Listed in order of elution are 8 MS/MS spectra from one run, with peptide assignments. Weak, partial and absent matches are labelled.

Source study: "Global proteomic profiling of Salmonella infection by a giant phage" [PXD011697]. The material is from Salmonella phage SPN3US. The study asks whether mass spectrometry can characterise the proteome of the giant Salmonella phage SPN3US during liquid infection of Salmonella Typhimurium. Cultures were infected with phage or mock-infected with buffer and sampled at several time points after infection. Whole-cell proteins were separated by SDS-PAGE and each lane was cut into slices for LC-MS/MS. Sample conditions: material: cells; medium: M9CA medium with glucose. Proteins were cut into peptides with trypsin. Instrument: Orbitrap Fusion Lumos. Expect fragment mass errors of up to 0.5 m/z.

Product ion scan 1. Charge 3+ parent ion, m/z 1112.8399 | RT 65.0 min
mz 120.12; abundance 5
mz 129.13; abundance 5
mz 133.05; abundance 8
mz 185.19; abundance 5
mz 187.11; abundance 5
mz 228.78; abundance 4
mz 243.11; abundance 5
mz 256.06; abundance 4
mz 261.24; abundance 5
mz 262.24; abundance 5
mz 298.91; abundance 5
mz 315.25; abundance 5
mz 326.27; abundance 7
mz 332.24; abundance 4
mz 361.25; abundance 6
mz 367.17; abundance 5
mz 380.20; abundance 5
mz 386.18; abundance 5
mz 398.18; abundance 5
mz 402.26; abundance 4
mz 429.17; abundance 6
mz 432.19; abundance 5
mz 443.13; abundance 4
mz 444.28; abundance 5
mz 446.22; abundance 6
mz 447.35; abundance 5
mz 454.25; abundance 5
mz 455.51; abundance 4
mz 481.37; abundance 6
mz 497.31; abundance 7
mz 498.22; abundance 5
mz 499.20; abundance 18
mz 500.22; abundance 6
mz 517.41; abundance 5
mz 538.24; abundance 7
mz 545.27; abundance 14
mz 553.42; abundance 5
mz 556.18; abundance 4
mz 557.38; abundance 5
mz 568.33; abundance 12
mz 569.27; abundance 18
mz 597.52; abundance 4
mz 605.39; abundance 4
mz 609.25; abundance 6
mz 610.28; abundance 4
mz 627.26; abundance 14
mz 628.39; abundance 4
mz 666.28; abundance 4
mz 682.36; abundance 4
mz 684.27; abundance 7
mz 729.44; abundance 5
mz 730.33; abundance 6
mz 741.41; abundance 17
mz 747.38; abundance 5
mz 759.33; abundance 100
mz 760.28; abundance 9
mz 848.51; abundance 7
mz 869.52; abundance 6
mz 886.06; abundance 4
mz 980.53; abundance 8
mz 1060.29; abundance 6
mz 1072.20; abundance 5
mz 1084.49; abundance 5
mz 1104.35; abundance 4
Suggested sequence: LAFNVTTTSNGTGGTNGGNAGDVGGGATQPGTGGEGAGG (confidence 90%)
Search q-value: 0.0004
Fragment ions: {"Imm-F": 120.12, "y2": 133.05, "b2": 185.19, "y4-H2O": 243.11, "y4": 261.24, "b3": 332.24, "b4": 446.22, "b5": 545.27, "y8": 605.39, "b7-H2O": 729.44, "b7-NH3": 730.33, "y10-H2O": 741.41, "b7": 747.38, "y10": 759.33, "y10+i": 760.28, "b8": 848.51}

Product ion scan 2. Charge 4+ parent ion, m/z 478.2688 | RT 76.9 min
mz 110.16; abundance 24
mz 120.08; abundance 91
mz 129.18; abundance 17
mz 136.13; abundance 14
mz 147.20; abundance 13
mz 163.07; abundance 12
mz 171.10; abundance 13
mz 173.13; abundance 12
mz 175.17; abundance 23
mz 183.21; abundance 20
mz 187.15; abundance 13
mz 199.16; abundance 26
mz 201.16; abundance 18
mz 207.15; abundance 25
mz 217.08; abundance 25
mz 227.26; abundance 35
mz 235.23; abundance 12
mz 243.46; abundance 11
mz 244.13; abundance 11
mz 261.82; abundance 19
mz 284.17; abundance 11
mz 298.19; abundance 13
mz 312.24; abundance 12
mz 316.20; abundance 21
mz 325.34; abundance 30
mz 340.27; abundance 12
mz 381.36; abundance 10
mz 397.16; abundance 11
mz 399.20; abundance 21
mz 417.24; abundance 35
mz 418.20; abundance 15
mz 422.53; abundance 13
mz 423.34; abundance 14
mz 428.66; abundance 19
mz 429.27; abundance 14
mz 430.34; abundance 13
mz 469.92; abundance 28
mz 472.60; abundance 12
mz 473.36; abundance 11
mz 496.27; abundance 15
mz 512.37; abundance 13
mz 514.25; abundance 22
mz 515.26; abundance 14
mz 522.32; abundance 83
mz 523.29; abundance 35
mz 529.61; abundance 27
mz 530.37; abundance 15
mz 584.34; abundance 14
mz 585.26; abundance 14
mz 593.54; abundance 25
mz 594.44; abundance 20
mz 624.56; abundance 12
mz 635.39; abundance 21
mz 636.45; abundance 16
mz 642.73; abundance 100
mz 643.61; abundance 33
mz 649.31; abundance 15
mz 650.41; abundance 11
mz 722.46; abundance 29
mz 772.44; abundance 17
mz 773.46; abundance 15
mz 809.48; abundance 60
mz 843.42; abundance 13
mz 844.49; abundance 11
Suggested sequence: TDVTPLPELTAHLPLHR (confidence 99%)
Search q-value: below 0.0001
Fragment ions: {"Imm-H": 110.16, "y1": 175.17, "b2": 217.08, "y4^2": 261.82, "b3-H2O": 298.19, "y2": 312.24, "b3": 316.20, "b4-H2O": 399.20, "b4": 417.24, "b5-H2O": 496.27, "b5": 514.25, "y4": 522.32, "y4+i": 523.29, "y9^2": 529.61, "y5": 635.39, "y11^2": 642.73, "y6": 772.44, "y7": 843.42}

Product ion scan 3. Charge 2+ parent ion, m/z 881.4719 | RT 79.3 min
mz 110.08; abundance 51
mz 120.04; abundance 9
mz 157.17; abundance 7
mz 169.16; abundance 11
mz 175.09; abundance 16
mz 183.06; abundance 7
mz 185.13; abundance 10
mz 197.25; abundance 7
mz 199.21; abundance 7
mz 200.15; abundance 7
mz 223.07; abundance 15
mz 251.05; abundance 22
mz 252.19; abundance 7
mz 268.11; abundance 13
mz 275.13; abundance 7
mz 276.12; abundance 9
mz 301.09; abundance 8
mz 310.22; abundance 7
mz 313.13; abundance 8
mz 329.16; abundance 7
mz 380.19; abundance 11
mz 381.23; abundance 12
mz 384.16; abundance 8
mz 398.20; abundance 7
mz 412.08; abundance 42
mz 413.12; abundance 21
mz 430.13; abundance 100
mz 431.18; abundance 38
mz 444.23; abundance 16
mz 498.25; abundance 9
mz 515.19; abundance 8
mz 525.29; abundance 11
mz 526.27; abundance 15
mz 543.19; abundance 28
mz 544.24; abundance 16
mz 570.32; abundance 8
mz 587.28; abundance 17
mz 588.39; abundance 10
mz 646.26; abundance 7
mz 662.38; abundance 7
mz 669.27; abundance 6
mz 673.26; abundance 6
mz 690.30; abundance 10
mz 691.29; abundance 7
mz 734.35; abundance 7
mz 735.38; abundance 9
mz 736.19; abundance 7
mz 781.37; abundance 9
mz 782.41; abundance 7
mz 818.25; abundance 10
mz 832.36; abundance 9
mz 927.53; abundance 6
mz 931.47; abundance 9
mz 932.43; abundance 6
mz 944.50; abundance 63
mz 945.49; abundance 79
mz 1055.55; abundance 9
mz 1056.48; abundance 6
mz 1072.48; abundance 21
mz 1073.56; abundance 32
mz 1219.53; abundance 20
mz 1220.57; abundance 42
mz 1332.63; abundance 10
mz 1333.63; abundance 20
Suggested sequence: EYHLFQPLFPTITR (confidence 99%)
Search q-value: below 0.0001
Fragment ions: {"Imm-H": 110.08, "Imm-F": 120.04, "y1-H2O": 157.17, "y1": 175.09, "b2-H2O": 275.13, "y2": 276.12, "b3-H2O": 412.08, "b3": 430.13, "b3+i": 431.18, "a4": 515.19, "b4-H2O": 525.29, "b4": 543.19, "y5-NH3": 570.32, "y5": 587.28, "a5": 662.38, "b5-NH3": 673.26, "b5": 690.30, "y6": 734.35, "y12^2": 735.38, "b6": 818.25, "y8-NH3": 927.53, "y8": 944.50, "y9-NH3": 1055.55, "y9-NH3+i": 1056.48, "y9": 1072.48, "y10": 1219.53, "y11": 1332.63}

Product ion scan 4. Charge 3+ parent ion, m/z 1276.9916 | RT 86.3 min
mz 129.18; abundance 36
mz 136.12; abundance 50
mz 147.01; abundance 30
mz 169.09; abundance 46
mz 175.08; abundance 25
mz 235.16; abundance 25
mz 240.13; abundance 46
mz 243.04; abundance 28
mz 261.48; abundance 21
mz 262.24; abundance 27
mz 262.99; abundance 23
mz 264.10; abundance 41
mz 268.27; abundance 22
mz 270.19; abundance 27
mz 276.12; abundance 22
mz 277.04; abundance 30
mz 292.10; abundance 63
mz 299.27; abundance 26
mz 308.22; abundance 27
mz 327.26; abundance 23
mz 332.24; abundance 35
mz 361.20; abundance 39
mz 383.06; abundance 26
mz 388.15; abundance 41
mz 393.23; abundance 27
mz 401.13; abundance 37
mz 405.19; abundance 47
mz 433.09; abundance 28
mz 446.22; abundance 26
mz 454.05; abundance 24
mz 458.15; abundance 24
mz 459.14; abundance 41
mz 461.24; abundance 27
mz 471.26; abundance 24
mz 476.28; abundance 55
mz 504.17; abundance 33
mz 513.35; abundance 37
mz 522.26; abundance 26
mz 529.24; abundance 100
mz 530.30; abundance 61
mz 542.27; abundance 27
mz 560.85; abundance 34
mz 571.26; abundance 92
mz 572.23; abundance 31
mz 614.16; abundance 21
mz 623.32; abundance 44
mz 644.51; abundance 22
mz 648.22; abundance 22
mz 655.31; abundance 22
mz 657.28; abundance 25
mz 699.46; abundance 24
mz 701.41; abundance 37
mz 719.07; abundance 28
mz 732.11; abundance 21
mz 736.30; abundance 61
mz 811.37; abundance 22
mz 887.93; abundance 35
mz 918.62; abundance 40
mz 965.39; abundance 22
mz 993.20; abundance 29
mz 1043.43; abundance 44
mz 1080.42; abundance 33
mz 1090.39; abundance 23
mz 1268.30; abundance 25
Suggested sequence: QYIAIM(+15.99)PGDYQGTVYVPAAPGSLTLYGTGEKPIDVK (confidence 90%)
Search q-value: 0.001
Fragment ions: {"Imm-Y": 136.12, "y1": 147.01, "a2": 264.10, "b2": 292.10, "y3": 361.20, "b3-NH3": 388.15, "b3": 405.19, "b4-H2O": 458.15, "b4": 476.28, "y10^2": 522.26, "y5": 571.26, "y5+i": 572.23, "y6": 699.46, "b6": 736.30, "y7-NH3 or y15^2": 811.37, "y26^3 or y17^2": 887.93, "y10": 1043.43}

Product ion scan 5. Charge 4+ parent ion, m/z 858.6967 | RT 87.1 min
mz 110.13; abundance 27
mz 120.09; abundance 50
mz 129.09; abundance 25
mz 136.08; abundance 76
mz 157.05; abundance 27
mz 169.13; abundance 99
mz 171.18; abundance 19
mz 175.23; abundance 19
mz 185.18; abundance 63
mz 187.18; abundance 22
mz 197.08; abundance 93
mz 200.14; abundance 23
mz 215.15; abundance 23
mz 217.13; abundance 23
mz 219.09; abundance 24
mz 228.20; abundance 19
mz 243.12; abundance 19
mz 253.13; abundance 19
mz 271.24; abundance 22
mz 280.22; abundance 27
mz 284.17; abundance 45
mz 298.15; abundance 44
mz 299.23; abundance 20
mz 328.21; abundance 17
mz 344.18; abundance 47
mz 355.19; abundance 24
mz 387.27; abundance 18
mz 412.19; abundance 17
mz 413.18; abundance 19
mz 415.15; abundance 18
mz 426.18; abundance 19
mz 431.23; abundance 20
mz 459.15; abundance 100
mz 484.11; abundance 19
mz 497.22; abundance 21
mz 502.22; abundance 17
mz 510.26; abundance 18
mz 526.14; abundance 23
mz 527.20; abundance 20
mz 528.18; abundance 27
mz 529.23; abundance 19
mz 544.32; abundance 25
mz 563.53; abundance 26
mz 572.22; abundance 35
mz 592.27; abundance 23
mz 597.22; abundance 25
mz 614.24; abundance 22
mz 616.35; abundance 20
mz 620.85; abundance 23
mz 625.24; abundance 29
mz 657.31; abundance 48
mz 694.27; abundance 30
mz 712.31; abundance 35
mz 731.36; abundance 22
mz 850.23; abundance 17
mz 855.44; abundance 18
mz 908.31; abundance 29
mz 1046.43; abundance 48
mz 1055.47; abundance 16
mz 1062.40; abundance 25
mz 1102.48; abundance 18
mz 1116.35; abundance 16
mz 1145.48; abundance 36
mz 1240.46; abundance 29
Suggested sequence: IMTPEQALSAGVDYM(+15.99)VIGRPVTQSVDPAQTLK (confidence 55%)
Fragment ions: {"y1-H2O": 129.09, "Imm-Y": 136.08, "a2": 217.13, "y2-NH3": 243.12, "b3-H2O": 328.21, "b5": 572.22, "y6": 657.31, "y24^3": 850.23, "y16^2": 855.44}

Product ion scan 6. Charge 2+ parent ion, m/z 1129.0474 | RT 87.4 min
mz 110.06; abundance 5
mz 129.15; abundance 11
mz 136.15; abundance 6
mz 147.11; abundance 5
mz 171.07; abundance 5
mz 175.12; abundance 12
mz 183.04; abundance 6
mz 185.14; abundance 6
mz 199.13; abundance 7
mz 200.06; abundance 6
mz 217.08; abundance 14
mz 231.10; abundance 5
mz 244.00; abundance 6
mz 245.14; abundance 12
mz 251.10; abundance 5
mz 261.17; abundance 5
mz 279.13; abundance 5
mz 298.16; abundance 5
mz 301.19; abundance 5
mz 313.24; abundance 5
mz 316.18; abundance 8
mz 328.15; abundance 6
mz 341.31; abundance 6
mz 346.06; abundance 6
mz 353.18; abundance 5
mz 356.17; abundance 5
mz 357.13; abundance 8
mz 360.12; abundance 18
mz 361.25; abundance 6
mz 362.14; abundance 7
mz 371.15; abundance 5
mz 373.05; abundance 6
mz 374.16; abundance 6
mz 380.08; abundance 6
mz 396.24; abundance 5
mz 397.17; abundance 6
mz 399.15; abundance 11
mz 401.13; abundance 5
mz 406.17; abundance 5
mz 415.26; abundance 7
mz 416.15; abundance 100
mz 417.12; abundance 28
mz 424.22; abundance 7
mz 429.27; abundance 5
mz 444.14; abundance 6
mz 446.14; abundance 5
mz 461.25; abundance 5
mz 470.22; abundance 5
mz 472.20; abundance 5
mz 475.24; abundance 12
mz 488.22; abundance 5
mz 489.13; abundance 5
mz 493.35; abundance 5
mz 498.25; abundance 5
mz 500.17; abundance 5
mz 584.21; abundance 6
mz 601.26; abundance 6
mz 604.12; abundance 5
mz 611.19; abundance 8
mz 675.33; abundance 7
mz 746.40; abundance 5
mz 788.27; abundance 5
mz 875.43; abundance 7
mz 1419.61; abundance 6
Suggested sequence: MIDYTLTGIENMSLAENSVR (confidence 99%)
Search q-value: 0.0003
Fragment ions: {"Imm-Y": 136.15, "y1": 175.12, "a2": 217.08, "b2": 245.14, "b3": 360.12, "y3": 361.25, "y4": 475.24, "y6": 675.33, "y7": 788.27, "y8": 875.43, "y13": 1419.61}

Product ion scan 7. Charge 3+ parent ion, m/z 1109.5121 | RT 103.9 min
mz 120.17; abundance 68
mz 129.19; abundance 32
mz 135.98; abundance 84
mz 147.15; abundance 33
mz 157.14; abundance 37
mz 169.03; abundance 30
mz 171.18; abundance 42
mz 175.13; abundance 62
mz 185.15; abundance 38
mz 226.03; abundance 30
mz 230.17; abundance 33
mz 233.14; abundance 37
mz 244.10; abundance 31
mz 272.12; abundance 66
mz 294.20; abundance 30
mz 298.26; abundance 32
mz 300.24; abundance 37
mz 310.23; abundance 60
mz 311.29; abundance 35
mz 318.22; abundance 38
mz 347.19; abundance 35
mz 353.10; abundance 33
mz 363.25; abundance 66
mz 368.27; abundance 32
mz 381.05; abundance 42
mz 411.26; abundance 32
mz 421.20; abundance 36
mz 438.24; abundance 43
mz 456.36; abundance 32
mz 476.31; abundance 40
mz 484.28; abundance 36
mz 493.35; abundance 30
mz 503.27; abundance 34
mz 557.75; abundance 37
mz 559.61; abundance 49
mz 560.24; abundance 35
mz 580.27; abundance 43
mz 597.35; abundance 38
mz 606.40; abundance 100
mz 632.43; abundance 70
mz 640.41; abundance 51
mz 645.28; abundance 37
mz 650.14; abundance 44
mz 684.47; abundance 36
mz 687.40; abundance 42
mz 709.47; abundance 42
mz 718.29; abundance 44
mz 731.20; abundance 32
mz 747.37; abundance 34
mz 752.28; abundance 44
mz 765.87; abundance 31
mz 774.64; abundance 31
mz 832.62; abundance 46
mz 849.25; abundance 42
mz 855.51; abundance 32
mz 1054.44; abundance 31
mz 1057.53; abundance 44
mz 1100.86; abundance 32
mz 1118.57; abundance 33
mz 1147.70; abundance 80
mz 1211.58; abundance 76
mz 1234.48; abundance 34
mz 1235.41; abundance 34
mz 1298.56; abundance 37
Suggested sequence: HM(+15.99)SSGNTTDNGIFGLFYGISPGYM(+15.99)DGVLSTR (confidence 99%)
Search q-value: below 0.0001
Fragment ions: {"Imm-F": 120.17, "Imm-Y": 135.98, "y1-H2O": 157.14, "y1": 175.13, "b4^2": 230.17, "y3": 363.25, "y4": 476.31, "y6": 632.43, "b14^2": 718.29, "y7": 747.37, "y9": 1057.53, "y11": 1211.58, "y12 or y24^2": 1298.56}

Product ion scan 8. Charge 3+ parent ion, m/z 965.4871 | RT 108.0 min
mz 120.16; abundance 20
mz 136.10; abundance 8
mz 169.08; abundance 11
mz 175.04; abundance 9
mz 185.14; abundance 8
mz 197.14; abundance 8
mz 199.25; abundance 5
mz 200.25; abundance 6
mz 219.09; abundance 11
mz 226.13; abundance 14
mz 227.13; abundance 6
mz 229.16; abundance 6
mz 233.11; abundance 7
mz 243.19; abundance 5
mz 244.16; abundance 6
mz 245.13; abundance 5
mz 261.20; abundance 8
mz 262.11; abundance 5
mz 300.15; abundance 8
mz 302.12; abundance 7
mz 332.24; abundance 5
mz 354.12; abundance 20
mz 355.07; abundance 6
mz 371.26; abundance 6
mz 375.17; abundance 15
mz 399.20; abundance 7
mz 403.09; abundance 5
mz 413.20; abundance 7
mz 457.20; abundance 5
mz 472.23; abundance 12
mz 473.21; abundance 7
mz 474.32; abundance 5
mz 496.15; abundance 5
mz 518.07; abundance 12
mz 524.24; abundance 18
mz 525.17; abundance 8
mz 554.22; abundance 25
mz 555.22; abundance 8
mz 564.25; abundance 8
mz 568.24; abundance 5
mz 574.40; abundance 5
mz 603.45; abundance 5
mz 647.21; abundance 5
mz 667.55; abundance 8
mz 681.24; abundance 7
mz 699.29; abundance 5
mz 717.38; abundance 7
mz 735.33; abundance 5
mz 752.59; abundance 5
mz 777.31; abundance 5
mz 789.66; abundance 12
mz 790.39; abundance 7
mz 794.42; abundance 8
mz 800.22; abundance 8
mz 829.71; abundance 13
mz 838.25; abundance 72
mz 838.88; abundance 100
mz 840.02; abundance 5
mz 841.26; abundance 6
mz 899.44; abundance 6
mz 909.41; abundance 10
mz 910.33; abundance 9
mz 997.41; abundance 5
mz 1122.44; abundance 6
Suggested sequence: FLNFTGMLVPVPPGFNTYVMDHIER (confidence 90%)
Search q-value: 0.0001
Fragment ions: {"Imm-F": 120.16, "Imm-Y": 136.10, "y1": 175.04, "a2": 233.11, "b2-H2O": 243.19, "b2": 261.20, "b3": 375.17, "y3-H2O": 399.20, "y4": 554.22, "y4+i": 555.22, "y13^2": 789.66, "b7-NH3": 794.42, "y14^2": 838.88, "y7": 899.44}